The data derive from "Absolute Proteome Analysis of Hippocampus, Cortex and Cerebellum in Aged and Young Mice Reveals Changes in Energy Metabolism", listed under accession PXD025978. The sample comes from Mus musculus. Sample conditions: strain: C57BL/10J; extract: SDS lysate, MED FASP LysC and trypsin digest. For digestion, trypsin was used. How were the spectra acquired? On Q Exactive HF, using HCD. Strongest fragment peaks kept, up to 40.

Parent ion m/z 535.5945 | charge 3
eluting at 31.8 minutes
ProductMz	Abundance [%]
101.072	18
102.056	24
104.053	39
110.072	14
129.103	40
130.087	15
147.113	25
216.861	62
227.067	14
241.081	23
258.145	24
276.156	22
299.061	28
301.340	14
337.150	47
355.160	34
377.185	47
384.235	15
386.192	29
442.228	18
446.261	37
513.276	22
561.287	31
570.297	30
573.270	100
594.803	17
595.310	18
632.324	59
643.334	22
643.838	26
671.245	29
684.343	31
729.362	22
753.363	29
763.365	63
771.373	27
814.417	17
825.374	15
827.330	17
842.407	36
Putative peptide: RLNEGNSAMAN(deam)GIEK
Match confidence: high
Chemical formula: C64H109N21O25S; Intensity explained: 55%; Cleavages seen: 11 of 14; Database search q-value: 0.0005; Protein match: Septin-9 (Septin9, Q80UG5); Location: 562-576; Precursor neutral mass: 1603.762 Da; Order not fixed by the main ion series: R1-N3, G12-I13
Peak identities: 102.056 (Imm-E); 104.053 (Imm-M); 129.103 (y1-H2O); 130.087 (y1-NH3); 147.113 (y1); 258.145 (y2-H2O); 276.156 (y2); 377.185 (b7-H2O²⁺); 384.235 (b3); 386.192 (b7²⁺); 446.261 (y4); 513.276 (b4); 561.287 (y5); 570.297 (b5); 632.324 (y6); 684.343 (b6); 753.363 (b7-H2O); 763.365 (y7); 771.373 (b7); 814.417 (a8); 842.407 (b8)